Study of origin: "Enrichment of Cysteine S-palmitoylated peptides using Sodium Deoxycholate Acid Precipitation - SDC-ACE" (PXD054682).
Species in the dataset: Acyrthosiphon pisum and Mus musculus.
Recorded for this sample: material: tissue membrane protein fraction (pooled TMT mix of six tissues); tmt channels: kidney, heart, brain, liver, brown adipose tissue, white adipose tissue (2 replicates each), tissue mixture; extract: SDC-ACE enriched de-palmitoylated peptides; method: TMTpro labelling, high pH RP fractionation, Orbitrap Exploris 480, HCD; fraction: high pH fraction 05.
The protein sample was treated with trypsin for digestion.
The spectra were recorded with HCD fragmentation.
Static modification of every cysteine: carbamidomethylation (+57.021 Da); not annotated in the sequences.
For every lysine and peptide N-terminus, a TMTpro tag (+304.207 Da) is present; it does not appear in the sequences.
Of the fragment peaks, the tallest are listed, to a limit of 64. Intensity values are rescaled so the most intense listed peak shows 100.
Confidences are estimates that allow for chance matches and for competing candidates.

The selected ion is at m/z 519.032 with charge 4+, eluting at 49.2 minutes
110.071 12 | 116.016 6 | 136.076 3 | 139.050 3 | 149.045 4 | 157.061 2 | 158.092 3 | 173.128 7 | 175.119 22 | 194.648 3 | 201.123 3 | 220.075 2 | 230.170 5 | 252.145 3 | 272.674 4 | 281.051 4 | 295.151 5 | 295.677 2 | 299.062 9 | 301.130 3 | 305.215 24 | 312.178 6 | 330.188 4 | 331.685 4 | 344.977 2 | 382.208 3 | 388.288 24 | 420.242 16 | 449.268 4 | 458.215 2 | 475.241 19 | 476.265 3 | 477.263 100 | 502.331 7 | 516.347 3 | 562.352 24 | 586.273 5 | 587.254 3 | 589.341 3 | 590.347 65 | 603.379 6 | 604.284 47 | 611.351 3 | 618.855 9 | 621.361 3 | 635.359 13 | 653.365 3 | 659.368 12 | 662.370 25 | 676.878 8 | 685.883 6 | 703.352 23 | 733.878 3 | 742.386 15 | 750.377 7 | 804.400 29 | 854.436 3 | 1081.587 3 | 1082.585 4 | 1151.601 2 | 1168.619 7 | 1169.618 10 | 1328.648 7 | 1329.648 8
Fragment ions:
  175.119 y1 +R
  312.178 y2 +H
  475.241 y3 +Y
  604.284 y4 +E
  703.352 y5 +V
  804.400 y6 +T
  618.855 y7 2+ +K
  662.370 y8 2+ +S
  742.386 y9 2+ +C
  420.242 b1 +D
  477.263 b2 +G
  590.347 b3 +L
  750.377 b4 +C
  635.359 b6 2+ +SK
  685.883 b7 2+ +T
  158.092 y1-NH3
  295.151 y2-NH3
  458.215 y3-NH3
  586.273 y4-H2O
  587.254 y4-NH3
  653.365 y8-H2O 2+
  733.878 y9-NH3 2+
  676.878 b7-H2O 2+
  449.268 a2
  562.352 a3
  173.128 internal-TV-CO
  201.123 internal-TV
  301.130 internal-YH
  110.071 H immonium
  136.076 Y immonium
  305.215 whole tag
Ranking:
  DGLCSKTVEYHR 99%
Elemental formula: C77[13C]14H147N21[15N]4O27S
Calculated monoisotopic mass: 2072.0970 Da
Intensity explained: 75%
Bond coverage: 11 of 11
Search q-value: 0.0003
Order not fixed by the main ion series: none